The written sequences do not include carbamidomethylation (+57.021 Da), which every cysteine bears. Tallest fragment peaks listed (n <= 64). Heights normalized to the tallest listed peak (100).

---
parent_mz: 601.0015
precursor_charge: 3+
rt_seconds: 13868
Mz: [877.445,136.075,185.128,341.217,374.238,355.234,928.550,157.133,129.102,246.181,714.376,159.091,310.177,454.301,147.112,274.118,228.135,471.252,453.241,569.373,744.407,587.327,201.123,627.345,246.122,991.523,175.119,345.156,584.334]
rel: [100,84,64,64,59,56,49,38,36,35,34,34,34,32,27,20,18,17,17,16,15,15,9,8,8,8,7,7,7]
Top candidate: IAAGASLVQIYSGFIYK (99%)
Modified residues: none | Formula: C86H133N19O23 | Theoretical neutral mass: 1799.9822 Da | Precursor mass error: +0.3 ppm | Matched intensity: 64% | Cleavages seen: 8 of 16 | Source protein: Dihydroorotate dehydrogenase (quinone) (pyrD, Q88L40) | Location: 307-323 | Observed mass: 1799.983 Da | Order not fixed by the main ion series: I1-A2, A3-S6, V8-I10, G13-I15
Labelled peaks:
| m/z | ion |
|---|---|
| 877.45 | y7 |
| 136.08 | Imm-Y |
| 185.13 | b2 |
| 341.22 | internal LVQ |
| 157.13 | a2 |
| 129.10 | y1-H2O |
| 714.38 | y6 |
| 310.18 | y2 |
| 454.30 | internal LVQI |
| 147.11 | y1 |
| 228.14 | internal VQ |
| 471.25 | b6 |
| 453.24 | b6-H2O |
| 201.12 | internal SL |
| 627.35 | y5 |
| 584.33 | b7 |

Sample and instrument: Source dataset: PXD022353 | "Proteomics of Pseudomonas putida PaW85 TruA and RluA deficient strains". organism=Pseudomonas putida KT2440. Experimental condition: strain: PaW85 (KT2440 isogenic); material: whole cells; genotype: wild type; medium: M9 glucose + casamino acids; time: mid-log phase. The sample was digested using trypsin. Measured on LTQ Orbitrap XL.